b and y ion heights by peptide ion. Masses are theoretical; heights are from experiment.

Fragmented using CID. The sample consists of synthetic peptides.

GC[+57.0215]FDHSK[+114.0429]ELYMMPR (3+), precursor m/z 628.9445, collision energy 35
218.059 6 b2+
272.172 9 y2+
349.162 3 y5++
352.626 6 b6++
365.128 3 b3+
403.212 24 y3+
405.704 3 y6++
470.225 5 y7++
473.695 15 b7++
480.155 2 b4+
534.253 65 y4+
538.217 26 b8++
591.294 44 y8++
594.759 100 b9++
617.214 31 b5+
634.810 3 y9++
676.290 69 b10++
697.316 77 y5+
703.339 10 y10++
704.246 7 b6+
741.811 23 b11++
760.853 8 y11++
807.331 12 b12++
810.400 19 y6+
834.387 51 y12++
855.857 4 b13++
939.443 10 y7+
946.384 6 b7+
1075.426 4 b8+
1188.510 2 b9+

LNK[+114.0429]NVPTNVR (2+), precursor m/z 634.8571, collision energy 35
274.187 2 y2+
388.230 2 y3+
470.272 9 b3+
489.278 3 y4+
521.294 26 y8++
578.315 15 y9++
584.315 6 b4+
586.331 100 y5+
683.383 38 b5+
685.399 11 y6+
780.436 1 b6+
799.442 17 y7+
881.484 1 b7+
995.527 2 b8+
1041.580 3 y8+
1094.595 3 b9+

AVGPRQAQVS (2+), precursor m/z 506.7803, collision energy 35
205.118 7 y2+
393.217 2 y7++
404.725 31 b8++
421.728 17 y8++
454.259 100 b9++
471.262 2 y9++
481.288 3 b5+
609.347 1 b6+
680.384 3 b7+
808.442 21 b8+
842.448 5 y8+

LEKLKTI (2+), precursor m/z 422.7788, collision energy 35
132.102 5 y1+
233.150 20 y2+
243.134 43 b2+
301.715 12 y5++
306.708 2 b5++
357.231 55 b6++
361.245 12 y3+
366.237 35 y6++
371.229 12 b3+
474.329 20 y4+
484.313 20 b4+
602.424 100 y5+
612.408 43 b5+
713.456 20 b6+
731.466 27 y6+

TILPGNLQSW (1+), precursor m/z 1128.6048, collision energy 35
709.424 4 b7+
801.389 100 y7+
837.483 6 b8+
914.473 41 y8+
924.515 7 b9+